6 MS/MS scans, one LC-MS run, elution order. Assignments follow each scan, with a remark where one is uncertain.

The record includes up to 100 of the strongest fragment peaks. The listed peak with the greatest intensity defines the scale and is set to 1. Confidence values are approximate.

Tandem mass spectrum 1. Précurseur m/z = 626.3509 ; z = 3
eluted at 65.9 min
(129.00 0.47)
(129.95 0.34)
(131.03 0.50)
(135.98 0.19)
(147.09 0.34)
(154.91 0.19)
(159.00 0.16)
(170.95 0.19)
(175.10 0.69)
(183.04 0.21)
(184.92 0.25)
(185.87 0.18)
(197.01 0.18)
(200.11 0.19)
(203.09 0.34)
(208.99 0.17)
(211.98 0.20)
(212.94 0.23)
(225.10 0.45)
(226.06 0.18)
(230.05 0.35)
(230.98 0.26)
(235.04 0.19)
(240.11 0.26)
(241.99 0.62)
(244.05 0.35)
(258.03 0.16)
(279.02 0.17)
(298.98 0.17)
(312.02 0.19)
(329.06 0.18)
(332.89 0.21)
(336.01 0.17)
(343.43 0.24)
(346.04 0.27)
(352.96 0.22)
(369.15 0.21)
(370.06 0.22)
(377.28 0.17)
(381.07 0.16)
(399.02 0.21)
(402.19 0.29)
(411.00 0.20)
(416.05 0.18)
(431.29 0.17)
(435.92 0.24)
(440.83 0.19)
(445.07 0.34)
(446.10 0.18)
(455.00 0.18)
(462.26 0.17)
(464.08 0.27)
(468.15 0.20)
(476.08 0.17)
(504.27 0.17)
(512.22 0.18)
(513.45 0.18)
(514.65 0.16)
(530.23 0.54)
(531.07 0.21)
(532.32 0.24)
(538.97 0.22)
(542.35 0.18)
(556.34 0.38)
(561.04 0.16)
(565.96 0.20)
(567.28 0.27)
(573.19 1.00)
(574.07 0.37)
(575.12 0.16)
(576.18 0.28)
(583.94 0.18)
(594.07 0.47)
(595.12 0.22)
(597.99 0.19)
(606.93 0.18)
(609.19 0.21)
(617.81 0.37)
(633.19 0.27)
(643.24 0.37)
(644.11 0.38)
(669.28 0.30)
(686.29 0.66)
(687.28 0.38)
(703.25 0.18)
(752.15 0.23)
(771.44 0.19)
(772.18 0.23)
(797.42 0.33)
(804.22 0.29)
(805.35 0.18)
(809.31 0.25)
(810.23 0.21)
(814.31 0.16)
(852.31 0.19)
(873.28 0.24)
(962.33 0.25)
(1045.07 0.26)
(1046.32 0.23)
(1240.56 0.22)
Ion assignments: [(175.10, "y1 +R"), (346.04, "y2 +K(carb)"), (445.07, "y3 +V"), (573.19, "y4 +Q"), (686.29, "y5 +I"), (814.31, "y6 +Q"), (241.99, "b2 +LQ"), (370.06, "b3 +Q"), (804.22, "b7"), (962.33, "b9 +SA"), (532.32, "b10++ +T"), (329.06, "y2-NH3"), (576.18, "b5-H2O"), (594.07, "b5 or y10++"), (574.07, "y4 iso1"), (687.28, "y5 iso1"), (805.35, "b7 iso1")]
Candidates, best first:
1. LQQSHPLSATQIQVK(carb)R - 90%
PTMs: carbamylation on K15
Matched intensity: 25%
Protein's organism: Homo sapiens

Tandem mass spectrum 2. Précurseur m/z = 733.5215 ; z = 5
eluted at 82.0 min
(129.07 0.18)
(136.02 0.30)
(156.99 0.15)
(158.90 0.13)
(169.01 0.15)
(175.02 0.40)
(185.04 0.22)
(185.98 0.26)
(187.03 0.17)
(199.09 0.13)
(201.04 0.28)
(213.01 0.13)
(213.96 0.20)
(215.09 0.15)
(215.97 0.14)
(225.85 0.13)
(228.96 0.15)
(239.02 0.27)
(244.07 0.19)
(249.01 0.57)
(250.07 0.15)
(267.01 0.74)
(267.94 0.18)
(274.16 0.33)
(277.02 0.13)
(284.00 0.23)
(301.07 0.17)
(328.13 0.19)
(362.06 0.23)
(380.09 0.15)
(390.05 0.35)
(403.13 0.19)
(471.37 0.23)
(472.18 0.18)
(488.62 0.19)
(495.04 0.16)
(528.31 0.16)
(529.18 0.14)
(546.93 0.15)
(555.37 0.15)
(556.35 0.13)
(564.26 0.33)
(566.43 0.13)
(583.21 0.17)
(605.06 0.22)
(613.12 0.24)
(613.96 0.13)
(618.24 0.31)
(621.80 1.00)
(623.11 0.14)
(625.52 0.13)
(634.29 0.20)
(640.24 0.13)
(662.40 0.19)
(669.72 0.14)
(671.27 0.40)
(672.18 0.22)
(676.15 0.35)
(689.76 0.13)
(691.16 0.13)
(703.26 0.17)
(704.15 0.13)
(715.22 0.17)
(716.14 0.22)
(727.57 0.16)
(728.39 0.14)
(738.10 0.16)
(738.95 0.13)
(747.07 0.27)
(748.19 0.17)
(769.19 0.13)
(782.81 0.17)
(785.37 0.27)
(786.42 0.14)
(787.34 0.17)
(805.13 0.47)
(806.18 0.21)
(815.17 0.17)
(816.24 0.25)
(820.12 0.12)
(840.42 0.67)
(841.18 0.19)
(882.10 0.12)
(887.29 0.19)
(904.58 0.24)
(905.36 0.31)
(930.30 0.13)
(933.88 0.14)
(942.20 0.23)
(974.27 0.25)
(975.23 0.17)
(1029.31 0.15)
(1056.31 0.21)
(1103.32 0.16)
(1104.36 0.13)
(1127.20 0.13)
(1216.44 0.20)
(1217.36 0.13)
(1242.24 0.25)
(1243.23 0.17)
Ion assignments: [(175.02, "y1 +R"), (274.16, "y2 +V"), (403.13, "y3 +E"), (605.06, "y5 +SD"), (676.15, "y6 +A"), (805.13, "y7 +E"), (942.20, "y8 +H"), (1056.31, "y9 +N"), (1242.24, "y11 +N(deam)A"), (621.80, "y11++"), (671.27, "y12++ +V"), (267.01, "b2 +HE"), (380.09, "b3 +I"), (495.04, "b4 +D"), (782.81, "b13++"), (840.42, "b14++ +D"), (905.36, "b15++ +E"), (156.99, "y1-H2O"), (249.01, "b2-H2O"), (362.06, "b3-H2O"), (564.26, "y10++ or b5-H2O"), (1127.20, "y10 or y30-H2O+++"), (136.02, "immonium Y"), (806.18, "y7 iso1"), (1243.23, "y11 iso1")]
Candidates, best first:
1. HEIDSYDDRFQSADETGQDLVN(deam)ANHEASDEVR - 90%
2. HEIDSYDDRFQSADETGQDLVNAN(deam)HEASDEVR - 5%
The peaks do not settle the modification site.
PTMs: deamidation on N22
Matched intensity: 39%
Protein's organism: Homo sapiens

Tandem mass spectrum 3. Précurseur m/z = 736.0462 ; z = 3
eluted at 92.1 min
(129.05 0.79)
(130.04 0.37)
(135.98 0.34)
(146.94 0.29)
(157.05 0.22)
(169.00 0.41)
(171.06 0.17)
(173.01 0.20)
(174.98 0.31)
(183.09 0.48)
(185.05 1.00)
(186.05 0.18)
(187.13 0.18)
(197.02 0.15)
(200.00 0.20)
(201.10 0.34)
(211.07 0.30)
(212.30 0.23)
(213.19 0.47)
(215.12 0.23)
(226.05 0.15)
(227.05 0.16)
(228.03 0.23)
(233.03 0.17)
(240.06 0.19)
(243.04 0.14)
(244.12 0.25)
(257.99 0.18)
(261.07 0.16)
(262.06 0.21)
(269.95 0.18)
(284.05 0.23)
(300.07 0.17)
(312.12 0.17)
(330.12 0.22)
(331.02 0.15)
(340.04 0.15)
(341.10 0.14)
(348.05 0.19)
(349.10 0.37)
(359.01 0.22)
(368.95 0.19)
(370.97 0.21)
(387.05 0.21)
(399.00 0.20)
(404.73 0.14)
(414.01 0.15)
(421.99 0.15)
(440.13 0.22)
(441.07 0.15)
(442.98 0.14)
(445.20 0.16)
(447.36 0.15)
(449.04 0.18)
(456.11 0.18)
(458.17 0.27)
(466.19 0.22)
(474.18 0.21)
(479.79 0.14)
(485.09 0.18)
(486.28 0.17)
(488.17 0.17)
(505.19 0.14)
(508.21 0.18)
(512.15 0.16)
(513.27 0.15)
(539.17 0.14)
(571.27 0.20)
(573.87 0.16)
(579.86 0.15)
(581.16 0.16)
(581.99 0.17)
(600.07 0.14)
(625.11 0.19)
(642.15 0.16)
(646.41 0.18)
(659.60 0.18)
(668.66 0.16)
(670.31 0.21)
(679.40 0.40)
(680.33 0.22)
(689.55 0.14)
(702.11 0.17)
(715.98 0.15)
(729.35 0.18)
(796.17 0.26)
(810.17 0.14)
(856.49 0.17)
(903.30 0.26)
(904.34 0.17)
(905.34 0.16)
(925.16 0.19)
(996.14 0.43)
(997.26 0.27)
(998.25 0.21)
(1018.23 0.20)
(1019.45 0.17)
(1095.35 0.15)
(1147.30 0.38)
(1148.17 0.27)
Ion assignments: [(146.94, "y1 +K"), (262.06, "y2 +D"), (349.10, "y3 +S"), (174.98, "y3++"), (512.15, "y4 +Y"), (625.11, "y5 +L"), (796.17, "y7 +GN"), (925.16, "y8 +E"), (996.14, "y9 +A"), (1095.35, "y10 +V"), (668.66, "y12++ +KL"), (213.19, "b2 +VL"), (300.07, "b3 +S"), (129.05, "y1-H2O"), (185.05, "a2"), (135.98, "immonium Y")]
Candidates, best first:
1. VLSPVDSGN(deam)KLVAEGNLYSDK - 90%
PTMs: deamidation on N9
Matched intensity: 25%
Protein's organism: Homo sapiens

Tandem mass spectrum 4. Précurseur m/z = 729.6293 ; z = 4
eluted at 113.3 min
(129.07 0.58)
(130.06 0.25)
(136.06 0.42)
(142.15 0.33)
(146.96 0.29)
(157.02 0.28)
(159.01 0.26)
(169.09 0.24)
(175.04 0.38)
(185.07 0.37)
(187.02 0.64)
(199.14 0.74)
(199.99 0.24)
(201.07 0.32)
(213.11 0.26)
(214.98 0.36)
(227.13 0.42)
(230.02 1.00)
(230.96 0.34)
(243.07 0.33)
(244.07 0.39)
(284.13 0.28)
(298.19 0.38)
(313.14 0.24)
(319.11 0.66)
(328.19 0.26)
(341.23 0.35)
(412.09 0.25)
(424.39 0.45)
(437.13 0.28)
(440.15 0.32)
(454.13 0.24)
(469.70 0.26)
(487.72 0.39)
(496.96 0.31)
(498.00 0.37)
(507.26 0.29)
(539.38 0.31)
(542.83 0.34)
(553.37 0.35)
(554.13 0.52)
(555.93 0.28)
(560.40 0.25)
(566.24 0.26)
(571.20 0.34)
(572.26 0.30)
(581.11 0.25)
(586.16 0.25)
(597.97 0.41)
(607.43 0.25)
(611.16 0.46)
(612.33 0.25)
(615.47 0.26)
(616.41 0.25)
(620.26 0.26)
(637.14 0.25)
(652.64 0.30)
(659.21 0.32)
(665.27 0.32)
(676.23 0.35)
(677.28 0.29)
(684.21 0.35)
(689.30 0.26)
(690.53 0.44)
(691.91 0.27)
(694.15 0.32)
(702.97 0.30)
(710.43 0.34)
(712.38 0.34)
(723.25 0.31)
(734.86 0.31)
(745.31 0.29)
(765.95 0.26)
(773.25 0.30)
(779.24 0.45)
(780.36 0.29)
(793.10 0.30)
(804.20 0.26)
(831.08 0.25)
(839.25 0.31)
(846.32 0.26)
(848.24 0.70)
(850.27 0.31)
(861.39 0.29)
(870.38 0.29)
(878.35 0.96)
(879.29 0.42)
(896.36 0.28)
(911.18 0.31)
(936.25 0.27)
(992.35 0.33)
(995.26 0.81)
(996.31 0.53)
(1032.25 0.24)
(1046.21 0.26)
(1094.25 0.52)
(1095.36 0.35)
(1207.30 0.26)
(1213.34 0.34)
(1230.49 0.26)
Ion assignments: [(175.04, "y1 +R"), (319.11, "y3 +GS"), (676.23, "y6 +NKD"), (848.24, "y8 +GD"), (995.26, "y9 +F"), (1094.25, "y10 +V"), (1207.30, "y11 +L"), (689.30, "y13++ +GL"), (839.25, "y16++ +QDG"), (896.36, "y17++ +I"), (214.98, "b2 +LT"), (911.18, "b18++"), (157.02, "y1-H2O"), (284.13, "b3-H2O"), (187.02, "a2"), (996.31, "y9 iso1"), (1095.36, "y10 iso1")]
Candidates, best first:
1. LTSDATVHSIVIQDGGLLVFGDNKDGSR with an M+1 precursor - 90%
PTMs: none
Matched intensity: 21%
Protein's organism: Homo sapiens

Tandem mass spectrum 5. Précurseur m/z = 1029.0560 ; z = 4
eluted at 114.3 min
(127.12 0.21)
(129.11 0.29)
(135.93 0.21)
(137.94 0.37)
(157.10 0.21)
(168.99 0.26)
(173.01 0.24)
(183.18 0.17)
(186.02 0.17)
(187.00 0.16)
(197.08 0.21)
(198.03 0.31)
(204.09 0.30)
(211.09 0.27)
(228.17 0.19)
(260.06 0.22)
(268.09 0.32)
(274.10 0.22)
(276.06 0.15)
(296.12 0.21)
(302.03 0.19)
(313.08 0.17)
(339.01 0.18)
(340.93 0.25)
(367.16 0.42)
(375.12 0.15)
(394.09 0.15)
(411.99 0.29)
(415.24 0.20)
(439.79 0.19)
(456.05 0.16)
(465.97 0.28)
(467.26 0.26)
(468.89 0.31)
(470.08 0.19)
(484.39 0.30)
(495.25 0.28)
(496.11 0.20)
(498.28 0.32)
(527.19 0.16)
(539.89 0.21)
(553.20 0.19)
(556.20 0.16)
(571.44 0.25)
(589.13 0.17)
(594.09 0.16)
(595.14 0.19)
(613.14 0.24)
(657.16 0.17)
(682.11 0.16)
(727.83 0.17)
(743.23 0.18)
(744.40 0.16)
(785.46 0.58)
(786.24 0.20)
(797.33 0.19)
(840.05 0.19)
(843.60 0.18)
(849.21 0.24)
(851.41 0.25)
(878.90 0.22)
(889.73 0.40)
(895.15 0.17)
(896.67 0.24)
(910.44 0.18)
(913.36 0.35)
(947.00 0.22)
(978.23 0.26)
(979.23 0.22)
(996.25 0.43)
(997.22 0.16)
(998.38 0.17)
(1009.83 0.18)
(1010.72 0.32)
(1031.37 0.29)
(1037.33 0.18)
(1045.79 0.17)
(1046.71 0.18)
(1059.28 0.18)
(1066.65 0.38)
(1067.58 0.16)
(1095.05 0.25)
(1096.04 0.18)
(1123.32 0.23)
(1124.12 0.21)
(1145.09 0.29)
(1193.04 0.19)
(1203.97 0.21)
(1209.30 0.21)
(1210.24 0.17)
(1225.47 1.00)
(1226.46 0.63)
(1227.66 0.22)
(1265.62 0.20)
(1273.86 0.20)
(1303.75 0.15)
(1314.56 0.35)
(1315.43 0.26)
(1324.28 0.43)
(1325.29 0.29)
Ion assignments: -
Candidates, best first: not identified

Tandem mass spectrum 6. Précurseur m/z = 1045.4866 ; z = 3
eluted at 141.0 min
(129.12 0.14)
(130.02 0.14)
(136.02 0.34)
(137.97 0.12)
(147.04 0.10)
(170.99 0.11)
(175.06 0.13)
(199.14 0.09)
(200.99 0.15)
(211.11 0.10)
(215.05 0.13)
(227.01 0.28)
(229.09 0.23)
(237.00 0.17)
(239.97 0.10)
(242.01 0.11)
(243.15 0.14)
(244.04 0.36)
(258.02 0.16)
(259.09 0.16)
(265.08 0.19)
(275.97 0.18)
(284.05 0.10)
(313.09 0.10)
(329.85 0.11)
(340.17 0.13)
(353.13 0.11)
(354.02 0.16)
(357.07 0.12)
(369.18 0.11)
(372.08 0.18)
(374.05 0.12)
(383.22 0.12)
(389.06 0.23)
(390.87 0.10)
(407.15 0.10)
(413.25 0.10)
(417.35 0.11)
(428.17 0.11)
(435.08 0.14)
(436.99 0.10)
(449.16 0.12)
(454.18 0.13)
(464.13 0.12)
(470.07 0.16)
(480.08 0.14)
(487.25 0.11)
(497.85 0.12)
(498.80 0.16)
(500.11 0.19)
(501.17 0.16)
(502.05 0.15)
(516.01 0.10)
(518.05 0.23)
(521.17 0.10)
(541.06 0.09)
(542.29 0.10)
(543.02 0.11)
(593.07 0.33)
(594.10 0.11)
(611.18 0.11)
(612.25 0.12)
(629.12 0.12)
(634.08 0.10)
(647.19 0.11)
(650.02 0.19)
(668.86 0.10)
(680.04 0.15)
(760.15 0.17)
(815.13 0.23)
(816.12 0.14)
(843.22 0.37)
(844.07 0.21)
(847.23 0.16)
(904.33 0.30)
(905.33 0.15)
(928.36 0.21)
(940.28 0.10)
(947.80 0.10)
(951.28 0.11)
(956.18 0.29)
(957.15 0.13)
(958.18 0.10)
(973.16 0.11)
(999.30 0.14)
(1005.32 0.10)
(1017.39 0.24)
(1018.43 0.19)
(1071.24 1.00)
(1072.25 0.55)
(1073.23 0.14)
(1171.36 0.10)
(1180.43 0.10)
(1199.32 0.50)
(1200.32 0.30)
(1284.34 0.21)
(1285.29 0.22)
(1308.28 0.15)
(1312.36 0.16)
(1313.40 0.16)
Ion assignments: [(147.04, "y1 +K"), (275.97, "y2 +E"), (389.06, "y3 +L"), (518.05, "y4 +E"), (647.19, "y5 +E"), (760.15, "y6 +L"), (847.23, "y7 +S"), (904.33, "y8 +G"), (1017.39, "y9 +L"), (244.04, "b2 +SR"), (464.13, "b4 +YG"), (593.07, "b5 +E"), (680.04, "b6 +S"), (843.22, "b7 +Y"), (1071.24, "b9 +LD"), (1199.32, "b10 +Q"), (1312.36, "b11 +I"), (258.02, "y2-H2O"), (372.08, "y3-NH3"), (500.11, "y4-H2O"), (629.12, "y5-H2O"), (1171.36, "a10"), (136.02, "immonium Y"), (594.10, "b5 iso1"), (844.07, "b7 iso1"), (905.33, "y8 iso1"), (1018.43, "y9 iso1"), (1072.25, "b9 iso1"), (1200.32, "b10 iso1"), (1313.40, "b11 iso1")]
Candidates, best first:
1. SRYGESYLDQILN(deam)GM(ox)DEELGSLEELEK - 80%
2. SRYGESYLDQILNGM(ox)DEELGSLEELEK with an M+1 precursor - 10%
The extra dalton could be deamidation or an isotope peak.
Protein's organism: Homo sapiens

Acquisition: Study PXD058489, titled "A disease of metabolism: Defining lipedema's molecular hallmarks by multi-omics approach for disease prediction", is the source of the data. Organism: Homo sapiens. Sample details: run type: fraction series; material: subcutaneous adipose tissue; fraction: gel slice 1. Protease: trypsin. Acquired on Orbitrap Fusion Lumos. Fragments were measured at unit resolution, so match them within 0.5 m/z.